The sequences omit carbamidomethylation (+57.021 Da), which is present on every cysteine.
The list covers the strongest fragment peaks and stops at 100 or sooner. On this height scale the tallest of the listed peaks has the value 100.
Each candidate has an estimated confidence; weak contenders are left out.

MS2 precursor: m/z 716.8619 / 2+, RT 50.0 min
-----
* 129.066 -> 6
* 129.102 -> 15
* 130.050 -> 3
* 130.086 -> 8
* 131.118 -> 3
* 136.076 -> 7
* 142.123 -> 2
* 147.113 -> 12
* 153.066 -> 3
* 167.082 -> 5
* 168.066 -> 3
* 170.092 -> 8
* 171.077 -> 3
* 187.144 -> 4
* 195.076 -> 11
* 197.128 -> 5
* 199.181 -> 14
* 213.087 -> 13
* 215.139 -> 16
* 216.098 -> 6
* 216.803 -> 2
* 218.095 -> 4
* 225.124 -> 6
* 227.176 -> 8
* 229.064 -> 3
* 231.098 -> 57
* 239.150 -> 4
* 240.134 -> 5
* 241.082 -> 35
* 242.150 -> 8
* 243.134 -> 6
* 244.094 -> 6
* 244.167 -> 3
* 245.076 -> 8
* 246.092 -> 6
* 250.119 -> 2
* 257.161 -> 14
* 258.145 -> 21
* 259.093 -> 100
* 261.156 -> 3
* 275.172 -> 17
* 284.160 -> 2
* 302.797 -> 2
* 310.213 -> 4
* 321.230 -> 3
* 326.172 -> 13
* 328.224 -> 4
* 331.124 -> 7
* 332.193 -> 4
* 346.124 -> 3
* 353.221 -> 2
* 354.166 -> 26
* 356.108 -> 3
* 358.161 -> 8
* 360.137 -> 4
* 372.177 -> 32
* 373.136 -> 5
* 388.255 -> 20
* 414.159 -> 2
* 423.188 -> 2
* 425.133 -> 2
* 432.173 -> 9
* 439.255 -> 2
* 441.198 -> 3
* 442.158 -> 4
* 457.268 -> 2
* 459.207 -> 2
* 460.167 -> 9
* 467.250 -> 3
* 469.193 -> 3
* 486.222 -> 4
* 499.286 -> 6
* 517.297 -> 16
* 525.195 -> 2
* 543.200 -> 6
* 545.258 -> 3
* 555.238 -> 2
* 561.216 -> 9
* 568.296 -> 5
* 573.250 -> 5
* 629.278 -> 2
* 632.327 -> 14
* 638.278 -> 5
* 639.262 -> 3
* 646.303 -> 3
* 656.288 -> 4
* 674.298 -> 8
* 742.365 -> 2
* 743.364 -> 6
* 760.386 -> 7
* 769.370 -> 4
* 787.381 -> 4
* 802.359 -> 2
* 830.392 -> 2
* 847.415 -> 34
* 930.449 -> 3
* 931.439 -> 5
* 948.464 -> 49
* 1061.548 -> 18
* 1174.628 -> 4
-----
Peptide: EELLTSQDELQK - 99%
PTMs: none | Calculated monoisotopic mass: 1431.7093 Da | Precursor mass error: -0.0 ppm | Matched intensity: 75% | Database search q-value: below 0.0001 | Taxon: Proteus mirabilis | Neutral mass: 1431.709 Da | Residues the ladder does not order: none
Peak labels: y_1 147.113; y_2 275.172; y_3 388.255; y_4 517.297; y_5 632.327; y_6 760.386; y_7 847.415; y_8 948.464; y_9 1061.548; y_10 1174.628; b_2 259.093; b_3 372.177; y_1-H2O 129.102; y_1-NH3 130.086; y_2-H2O 257.161; y_2-NH3 258.145; y_4-H2O 499.286; y_6-NH3 743.364; y_7-NH3 830.392; y_8-H2O 930.449; y_8-NH3 931.439; b_2-H2O 241.082; b_3-H2O 354.166; b_4-H2O 467.250; b_5-H2O 568.296; a_2 231.098; int(LT-CO) 187.144; int(LT-H2O) 197.128; int(LL-CO) 199.181; int(LT) 215.139; int(SQ) 216.098; int(EL-H2O) 225.124; int(LL) 227.176; int(LQ) 242.150; int(EL) 243.134; int(QD) 244.094; int(DE) 245.076; int(LLT-H2O) 310.213; int(LLT) 328.224; int(SQD) 331.124; int(DEL) 358.161; int(QDE) 373.136; int(TSQD) 432.173; int(ELLT) 457.268; int(SQDE) 460.167; int(QDEL) 486.222

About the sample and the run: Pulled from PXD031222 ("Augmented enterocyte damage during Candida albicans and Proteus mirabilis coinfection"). Species listed for the study: Candida albicans and Proteus mirabilis HI4320. The sample: strain: HI4320; medium: KBM cell culture medium; treatment: none (unconditioned medium); time: 5 h. Proteolysis was carried out with trypsin. The mass spectrometer was Q Exactive HF.